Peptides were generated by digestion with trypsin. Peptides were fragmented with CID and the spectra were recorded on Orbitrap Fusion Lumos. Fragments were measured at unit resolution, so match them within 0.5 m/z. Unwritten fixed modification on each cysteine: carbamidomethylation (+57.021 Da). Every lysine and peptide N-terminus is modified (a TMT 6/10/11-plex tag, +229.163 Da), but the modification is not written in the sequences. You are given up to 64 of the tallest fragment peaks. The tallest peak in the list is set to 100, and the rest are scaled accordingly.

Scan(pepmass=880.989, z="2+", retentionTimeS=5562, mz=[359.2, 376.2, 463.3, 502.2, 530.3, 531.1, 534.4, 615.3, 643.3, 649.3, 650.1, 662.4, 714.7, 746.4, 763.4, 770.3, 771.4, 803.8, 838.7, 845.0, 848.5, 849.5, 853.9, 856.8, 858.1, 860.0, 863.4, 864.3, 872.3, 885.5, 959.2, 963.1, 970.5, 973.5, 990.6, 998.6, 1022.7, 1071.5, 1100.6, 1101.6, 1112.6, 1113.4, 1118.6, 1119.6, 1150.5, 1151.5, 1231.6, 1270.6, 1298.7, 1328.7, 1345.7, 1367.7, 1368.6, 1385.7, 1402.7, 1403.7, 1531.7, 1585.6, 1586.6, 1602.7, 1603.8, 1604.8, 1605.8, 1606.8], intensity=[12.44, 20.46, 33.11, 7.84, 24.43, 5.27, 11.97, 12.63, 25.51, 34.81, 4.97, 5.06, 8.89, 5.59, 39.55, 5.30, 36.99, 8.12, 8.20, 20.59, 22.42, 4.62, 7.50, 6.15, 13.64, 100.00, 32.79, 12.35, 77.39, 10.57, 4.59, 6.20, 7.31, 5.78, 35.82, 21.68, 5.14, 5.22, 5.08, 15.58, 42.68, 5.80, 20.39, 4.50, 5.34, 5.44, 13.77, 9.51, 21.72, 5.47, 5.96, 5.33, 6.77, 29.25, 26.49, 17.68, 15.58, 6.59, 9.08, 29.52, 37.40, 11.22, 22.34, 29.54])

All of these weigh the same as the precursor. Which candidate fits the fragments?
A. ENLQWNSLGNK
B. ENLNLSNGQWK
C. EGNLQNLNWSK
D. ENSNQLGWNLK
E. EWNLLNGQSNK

Option C: EGNLQNLNWSK.

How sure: 99%
Interpreted peaks: 872.3 [prec-H2O++], 1112.6 [b8], 763.4 [y4], 771.4 [b5], 990.6 [y6], 649.3 [y3], 463.3 [y2], 1385.7 [b10], 1402.7 [y10], 643.3 [b4], 530.3 [b3], 1298.7 [b9], 998.6 [b7], 376.2 [y1], 1118.6 [y7], 1403.7 [y10 13C], 1101.6 [y7-NH3], 1231.6 [y8], 615.3 [a4], 359.2 [b1], 885.5 [b6], 502.2 [a3], 970.5 [a7], 1368.6 [b10-NH3], 1345.7 [y9], 1113.4 [b8 13C], 973.5 [y6-NH3], 746.4 [y4-NH3], 1328.7 [y9-NH3], 1367.7 [b10-H2O], 531.1 [b3 13C], 1100.6 [y7-H2O], 1119.6 [y7 13C]